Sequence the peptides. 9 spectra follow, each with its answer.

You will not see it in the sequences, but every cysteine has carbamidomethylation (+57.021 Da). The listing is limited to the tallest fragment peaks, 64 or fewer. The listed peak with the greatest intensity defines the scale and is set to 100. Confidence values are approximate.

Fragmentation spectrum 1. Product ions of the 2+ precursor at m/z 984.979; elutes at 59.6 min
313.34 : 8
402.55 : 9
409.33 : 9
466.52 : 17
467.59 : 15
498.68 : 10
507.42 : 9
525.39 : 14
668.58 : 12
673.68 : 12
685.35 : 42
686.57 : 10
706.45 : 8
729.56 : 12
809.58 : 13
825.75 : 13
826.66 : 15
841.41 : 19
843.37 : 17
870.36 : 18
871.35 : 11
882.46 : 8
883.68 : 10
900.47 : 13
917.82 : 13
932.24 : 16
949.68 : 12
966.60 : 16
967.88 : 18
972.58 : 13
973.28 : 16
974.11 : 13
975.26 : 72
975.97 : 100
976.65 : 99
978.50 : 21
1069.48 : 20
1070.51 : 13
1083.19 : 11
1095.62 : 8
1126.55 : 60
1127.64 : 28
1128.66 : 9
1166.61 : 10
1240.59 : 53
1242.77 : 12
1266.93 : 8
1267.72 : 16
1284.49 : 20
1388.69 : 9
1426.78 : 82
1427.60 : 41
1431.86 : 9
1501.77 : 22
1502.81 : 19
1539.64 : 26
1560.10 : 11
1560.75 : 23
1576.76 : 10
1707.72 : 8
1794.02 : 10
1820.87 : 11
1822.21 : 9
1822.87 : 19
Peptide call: TQTVIWNGPMGVFEFDK
Est. probability: 0.99
Calculated mass: 1967.9451 Da | Measured neutral mass: 1967.943 Da
Assigned peaks: 975.97 = precursor-H2O²⁺ | 1426.78 = y(12) | 1126.55 = y(10) | 1240.59 = y(11) | 685.35 = y(5) | 1427.60 = y(12)+i | 1127.64 = y(10)+i | 1539.64 = y(13) | 1560.75 = b(14) | 1069.48 = y(9) | 1284.49 = b(12) | 1822.87 = b(16) | 841.41 = y(7) | 870.36 = y(15)²⁺ | 843.37 = b(7) | 525.39 = b(5)-H2O | 1070.51 = y(9)+i | 900.47 = b(8) | 972.58 = y(8) | 409.33 = y(3) | 882.46 = b(8)-H2O | 1707.72 = b(15)

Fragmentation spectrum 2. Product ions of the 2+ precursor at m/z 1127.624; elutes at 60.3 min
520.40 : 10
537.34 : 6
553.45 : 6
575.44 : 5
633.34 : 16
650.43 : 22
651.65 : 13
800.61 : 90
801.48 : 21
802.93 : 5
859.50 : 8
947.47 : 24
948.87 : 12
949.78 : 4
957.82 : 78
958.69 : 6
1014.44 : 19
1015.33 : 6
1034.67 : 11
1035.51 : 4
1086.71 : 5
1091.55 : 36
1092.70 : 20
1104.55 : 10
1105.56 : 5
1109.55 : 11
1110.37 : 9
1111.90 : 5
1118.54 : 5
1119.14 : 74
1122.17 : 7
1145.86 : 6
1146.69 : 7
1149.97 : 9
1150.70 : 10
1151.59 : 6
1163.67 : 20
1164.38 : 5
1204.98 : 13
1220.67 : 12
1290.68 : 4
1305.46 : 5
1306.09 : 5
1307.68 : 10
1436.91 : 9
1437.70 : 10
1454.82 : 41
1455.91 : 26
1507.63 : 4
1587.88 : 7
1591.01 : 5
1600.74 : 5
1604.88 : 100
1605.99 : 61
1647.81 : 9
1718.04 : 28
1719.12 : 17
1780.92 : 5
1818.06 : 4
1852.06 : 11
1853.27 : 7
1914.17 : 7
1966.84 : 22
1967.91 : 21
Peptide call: LNLPVLPTTTIGSFPQTADLR
Est. probability: 0.99
Calculated mass: 2253.2369 Da | Measured neutral mass: 2253.233 Da
Assigned peaks: 1604.88 = y(15) | 800.61 = y(7) | 957.82 = y(18)²⁺ | 1605.99 = y(15)+i | 1454.82 = b(14) | 1091.55 = y(10) | 1718.04 = y(16) | 1455.91 = b(14)+i | 947.47 = y(8) | 650.43 = b(6) | 801.48 = y(7)+i | 1092.70 = y(10)+i | 1163.67 = b(11) | 1014.44 = y(19)²⁺ | 1719.12 = y(16)+i | 633.34 = b(6)-NH3 | 1220.67 = b(12) | 1852.06 = b(18) | 1034.67 = y(9) | 1307.68 = b(13) | 520.40 = b(5)-NH3 | 1436.91 = b(14)-H2O | 859.50 = y(16)²⁺ | 1587.88 = y(15)-NH3 | 1146.69 = b(11)-NH3 | 1914.17 = y(18) | 537.34 = b(5) | 802.93 = y(15)²⁺ | 1118.54 = precursor-H2O²⁺ | 575.44 = y(5) | 1780.92 = b(17) | 1035.51 = y(9)+i | 1290.68 = b(13)-NH3 | 1507.63 = y(14)

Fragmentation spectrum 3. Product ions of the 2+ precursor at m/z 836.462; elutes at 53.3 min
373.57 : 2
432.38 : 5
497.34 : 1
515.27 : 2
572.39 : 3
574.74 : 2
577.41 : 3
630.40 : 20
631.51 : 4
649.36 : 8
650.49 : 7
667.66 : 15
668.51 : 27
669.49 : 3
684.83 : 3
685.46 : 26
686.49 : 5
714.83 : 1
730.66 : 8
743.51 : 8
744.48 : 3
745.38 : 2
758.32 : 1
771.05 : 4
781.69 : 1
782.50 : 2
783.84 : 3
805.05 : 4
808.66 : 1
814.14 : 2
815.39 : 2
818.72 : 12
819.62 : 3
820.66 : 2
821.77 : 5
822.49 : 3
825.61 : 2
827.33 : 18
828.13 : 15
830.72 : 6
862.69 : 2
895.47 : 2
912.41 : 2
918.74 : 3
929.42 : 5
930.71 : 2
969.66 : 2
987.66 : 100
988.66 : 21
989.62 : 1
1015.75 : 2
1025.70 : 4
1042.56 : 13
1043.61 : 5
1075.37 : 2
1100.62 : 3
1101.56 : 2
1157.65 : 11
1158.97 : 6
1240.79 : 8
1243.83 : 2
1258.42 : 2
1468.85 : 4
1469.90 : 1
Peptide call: LVNSTGIPFLPTPMGK
Est. probability: 0.99
Calculated mass: 1670.9066 Da | Measured neutral mass: 1670.909 Da
Assigned peaks: 987.66 = y(9) | 668.51 = b(7)-NH3 | 685.46 = b(7) | 988.66 = y(9)+i | 630.40 = y(6) | 827.33 = precursor-H2O²⁺ | 1042.56 = b(10) | 1157.65 = y(11) | 1240.79 = b(12) | 743.51 = y(7) | 730.66 = y(14)²⁺ | 432.38 = y(4) | 1043.61 = b(10)+i | 686.49 = b(7)+i | 631.51 = y(6)+i | 1468.85 = b(14) | 771.05 = y(15)-H2O²⁺ | 1025.70 = b(10)-NH3 | 744.48 = y(7)+i | 669.49 = b(7)-NH3+i | 1100.62 = y(10) | 572.39 = b(6) | 969.66 = y(9)-H2O | 782.50 = b(8) | 1101.56 = y(10)+i | 497.34 = b(5)-H2O | 1469.90 = b(14)+i

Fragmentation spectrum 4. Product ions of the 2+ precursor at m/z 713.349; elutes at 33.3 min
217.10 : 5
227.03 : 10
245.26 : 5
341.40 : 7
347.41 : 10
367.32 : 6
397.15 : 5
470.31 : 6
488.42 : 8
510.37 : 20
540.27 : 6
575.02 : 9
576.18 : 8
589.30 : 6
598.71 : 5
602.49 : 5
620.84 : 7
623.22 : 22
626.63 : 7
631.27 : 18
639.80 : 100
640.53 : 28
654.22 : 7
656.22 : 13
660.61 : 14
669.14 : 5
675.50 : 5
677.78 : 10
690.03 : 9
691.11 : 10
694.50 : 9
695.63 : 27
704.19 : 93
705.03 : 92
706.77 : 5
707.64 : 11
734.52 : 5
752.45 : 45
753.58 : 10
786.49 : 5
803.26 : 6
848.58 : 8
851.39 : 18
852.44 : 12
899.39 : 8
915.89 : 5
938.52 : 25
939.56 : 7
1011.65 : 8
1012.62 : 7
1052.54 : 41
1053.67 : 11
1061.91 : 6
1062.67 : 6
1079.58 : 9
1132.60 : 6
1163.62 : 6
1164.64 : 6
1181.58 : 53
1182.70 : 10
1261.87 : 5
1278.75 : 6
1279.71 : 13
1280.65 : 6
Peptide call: FPENSVELYAEK
Est. probability: 0.85
Close rivals: FPQDSVELYAEK [0.15]
Calculated mass: 1424.6824 Da | Measured neutral mass: 1424.683 Da
Assigned peaks, taking the likeliest candidate: 639.80 = y(11)²⁺ | 704.19 = precursor-H2O²⁺ | 1181.58 = y(10) | 752.45 = y(6) | 1052.54 = y(9) | 938.52 = y(8) | 623.22 = y(5) | 510.37 = y(4) | 851.39 = y(7) | 1279.71 = b(11) | 656.22 = b(6)-H2O | 852.44 = y(7)+i | 1053.67 = y(9)+i | 347.41 = y(3) | 1182.70 = y(10)+i | 753.58 = y(6)+i | 227.03 = b(2)-H2O | 1079.58 = b(9) | 899.39 = b(8)-NH3 | 488.42 = b(4) | 939.56 = y(8)+i | 470.31 = b(4)-H2O | 1163.62 = y(10)-H2O | 1278.75 = y(11) | 1062.67 = b(9)-NH3 | 803.26 = b(7) | 1280.65 = b(11)+i | 1132.60 = b(10)-H2O | 217.10 = a(2) | 245.26 = b(2) | 786.49 = b(7)-NH3 | 734.52 = y(6)-H2O

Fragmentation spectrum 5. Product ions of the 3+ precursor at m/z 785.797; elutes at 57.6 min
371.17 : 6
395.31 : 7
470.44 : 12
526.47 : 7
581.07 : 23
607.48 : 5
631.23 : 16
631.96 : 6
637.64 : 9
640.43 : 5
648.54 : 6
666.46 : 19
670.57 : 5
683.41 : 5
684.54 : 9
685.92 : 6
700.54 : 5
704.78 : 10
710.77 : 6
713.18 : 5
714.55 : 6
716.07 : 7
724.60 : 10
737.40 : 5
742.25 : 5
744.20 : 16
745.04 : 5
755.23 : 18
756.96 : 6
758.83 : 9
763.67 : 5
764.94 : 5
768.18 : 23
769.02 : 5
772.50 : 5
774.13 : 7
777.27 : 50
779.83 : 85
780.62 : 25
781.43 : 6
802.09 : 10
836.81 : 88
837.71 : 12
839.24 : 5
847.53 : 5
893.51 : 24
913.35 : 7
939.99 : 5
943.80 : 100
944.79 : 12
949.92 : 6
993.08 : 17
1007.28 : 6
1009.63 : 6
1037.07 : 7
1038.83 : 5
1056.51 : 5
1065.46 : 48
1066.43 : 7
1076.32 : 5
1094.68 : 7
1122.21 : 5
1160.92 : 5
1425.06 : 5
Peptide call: LLGSVTIANGGVLPNIHQTLLPK
Est. probability: 0.99
Calculated mass: 2354.3686 Da | Measured neutral mass: 2354.369 Da
Assigned peaks: 943.80 = y(18)²⁺ or b(19)²⁺ | 836.81 = y(16)²⁺ or y(7) | 779.83 = precursor-H2O³⁺ | 1065.46 = y(21)²⁺ | 581.07 = y(10)²⁺ | 666.46 = b(7)-H2O | 993.08 = y(19)²⁺ | 744.20 = y(14)²⁺ | 470.44 = y(4) or b(5) | 637.64 = y(11)²⁺ | 684.54 = b(7) | 1160.92 = y(10)

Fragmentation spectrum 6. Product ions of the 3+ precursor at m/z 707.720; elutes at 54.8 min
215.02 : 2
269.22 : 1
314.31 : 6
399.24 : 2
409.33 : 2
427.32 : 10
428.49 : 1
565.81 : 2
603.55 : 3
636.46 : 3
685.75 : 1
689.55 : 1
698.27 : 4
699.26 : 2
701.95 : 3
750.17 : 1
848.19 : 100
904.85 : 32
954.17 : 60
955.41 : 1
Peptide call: TLVLPVPSFNVINGGSHAGNK
Est. probability: 0.90
Calculated mass: 2120.1378 Da | Measured neutral mass: 2120.138 Da
Assigned peaks: 848.19 = y(17)²⁺ | 954.17 = y(19)²⁺ | 904.85 = y(18)²⁺ | 427.32 = b(4) | 314.31 = b(3) | 698.27 = b(13)²⁺ | 603.55 = y(18)³⁺ | 636.46 = y(19)³⁺ | 565.81 = y(17)³⁺ | 215.02 = b(2) | 399.24 = a(4) | 428.49 = b(4)+i

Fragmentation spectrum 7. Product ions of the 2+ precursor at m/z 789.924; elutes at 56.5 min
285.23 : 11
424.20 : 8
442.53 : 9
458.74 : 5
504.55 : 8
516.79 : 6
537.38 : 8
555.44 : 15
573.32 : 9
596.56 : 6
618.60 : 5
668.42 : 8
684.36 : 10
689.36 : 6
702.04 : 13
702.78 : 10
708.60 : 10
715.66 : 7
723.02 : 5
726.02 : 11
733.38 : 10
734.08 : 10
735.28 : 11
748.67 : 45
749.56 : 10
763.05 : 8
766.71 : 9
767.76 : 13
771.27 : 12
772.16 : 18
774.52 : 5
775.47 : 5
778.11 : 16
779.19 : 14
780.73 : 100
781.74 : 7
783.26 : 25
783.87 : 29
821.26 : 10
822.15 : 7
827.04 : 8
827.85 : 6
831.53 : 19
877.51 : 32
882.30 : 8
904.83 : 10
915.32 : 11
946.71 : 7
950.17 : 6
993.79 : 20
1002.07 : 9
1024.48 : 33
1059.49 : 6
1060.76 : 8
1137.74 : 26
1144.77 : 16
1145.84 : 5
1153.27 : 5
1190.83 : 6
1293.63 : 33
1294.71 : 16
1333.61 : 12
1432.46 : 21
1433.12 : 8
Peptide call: ALTGVIFEPFEEVK
Est. probability: 0.99
Calculated mass: 1577.8341 Da | Measured neutral mass: 1577.833 Da
Assigned peaks: 780.73 = precursor-H2O²⁺ | 748.67 = y(6) | 1293.63 = y(11) | 1024.48 = y(8) | 877.51 = y(7) | 1137.74 = y(9) | 831.53 = b(8) | 1294.71 = y(11)+i | 555.44 = b(6) | 1333.61 = b(12) | 749.56 = y(6)+i | 684.36 = b(7)-H2O | 442.53 = b(5) | 424.20 = b(5)-H2O | 537.38 = b(6)-H2O

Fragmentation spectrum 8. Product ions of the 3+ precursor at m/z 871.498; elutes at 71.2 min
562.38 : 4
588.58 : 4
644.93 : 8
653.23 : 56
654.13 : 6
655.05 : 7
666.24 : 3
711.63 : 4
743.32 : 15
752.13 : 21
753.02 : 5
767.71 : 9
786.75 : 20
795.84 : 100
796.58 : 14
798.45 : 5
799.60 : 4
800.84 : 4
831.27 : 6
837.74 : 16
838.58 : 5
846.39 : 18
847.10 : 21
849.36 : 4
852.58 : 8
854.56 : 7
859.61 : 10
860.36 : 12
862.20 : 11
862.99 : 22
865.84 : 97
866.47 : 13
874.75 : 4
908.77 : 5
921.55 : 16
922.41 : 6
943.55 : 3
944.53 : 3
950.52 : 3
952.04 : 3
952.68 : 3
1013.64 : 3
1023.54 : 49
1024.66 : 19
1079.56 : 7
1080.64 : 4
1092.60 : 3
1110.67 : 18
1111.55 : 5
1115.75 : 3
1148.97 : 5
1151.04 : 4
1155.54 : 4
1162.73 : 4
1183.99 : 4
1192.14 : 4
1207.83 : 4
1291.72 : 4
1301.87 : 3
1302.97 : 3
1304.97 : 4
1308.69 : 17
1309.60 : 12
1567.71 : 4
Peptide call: FVNDLHALISPTPQGTPLPLALLGK
Est. probability: 0.99
Calculated mass: 2611.4738 Da | Measured neutral mass: 2611.472 Da
Assigned peaks: 795.84 = b(15)²⁺ or y(16)²⁺ | 865.84 = precursor-H2O³⁺ | 653.23 = y(13)²⁺ | 1023.54 = b(9) | 752.13 = y(15)²⁺ | 1024.66 = b(9)+i | 846.39 = b(16)²⁺ | 1110.67 = b(10) | 1308.69 = b(12) | 921.55 = y(9) | 743.32 = y(15)-H2O²⁺ or y(15)-NH3²⁺ | 1309.60 = b(12)+i | 767.71 = b(14)²⁺ | 1079.56 = y(11) | 655.05 = b(12)²⁺ | 922.41 = y(9)+i | 908.77 = y(18)²⁺ | 1111.55 = b(10)+i | 1304.97 = y(13) | 711.63 = y(7) | 1080.64 = y(11)+i

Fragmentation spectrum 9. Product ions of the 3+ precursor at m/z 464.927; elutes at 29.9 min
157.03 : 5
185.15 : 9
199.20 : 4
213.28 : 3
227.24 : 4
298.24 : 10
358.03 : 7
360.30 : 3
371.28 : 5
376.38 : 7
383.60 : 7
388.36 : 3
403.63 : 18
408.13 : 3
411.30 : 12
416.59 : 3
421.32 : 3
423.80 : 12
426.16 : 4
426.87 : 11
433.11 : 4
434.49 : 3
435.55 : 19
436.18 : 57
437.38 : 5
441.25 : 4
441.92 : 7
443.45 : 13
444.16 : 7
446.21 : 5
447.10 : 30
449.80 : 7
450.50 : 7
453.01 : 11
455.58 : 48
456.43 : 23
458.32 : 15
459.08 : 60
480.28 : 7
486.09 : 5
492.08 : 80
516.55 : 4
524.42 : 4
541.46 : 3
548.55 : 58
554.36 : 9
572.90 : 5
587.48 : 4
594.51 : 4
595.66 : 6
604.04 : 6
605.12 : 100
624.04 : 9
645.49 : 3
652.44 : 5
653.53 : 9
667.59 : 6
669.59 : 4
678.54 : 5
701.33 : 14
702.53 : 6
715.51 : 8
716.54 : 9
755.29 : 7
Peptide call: SPLLLQM(+15.99)NPVHK
Est. probability: 0.99
Calculated mass: 1391.7595 Da | Measured neutral mass: 1391.759 Da
Assigned peaks: 605.12 = y(10)²⁺ | 492.08 = y(8)²⁺ | 459.08 = precursor-H2O³⁺ | 548.55 = y(9)²⁺ | 436.18 = y(11)³⁺ | 435.55 = y(7)²⁺ | 403.63 = y(10)³⁺ | 411.30 = b(4) | 298.24 = b(3) | 185.15 = b(2) | 624.04 = b(11)²⁺ | 653.53 = y(11)²⁺ | 480.28 = y(4) | 652.44 = b(6) | 371.28 = y(6)²⁺ | 524.42 = b(5) | 594.51 = y(5)

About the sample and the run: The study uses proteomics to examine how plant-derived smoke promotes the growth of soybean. Digest: trypsin. The measurements were made on LTQ Orbitrap. MS2 resolution: low (0.5 m/z tolerance).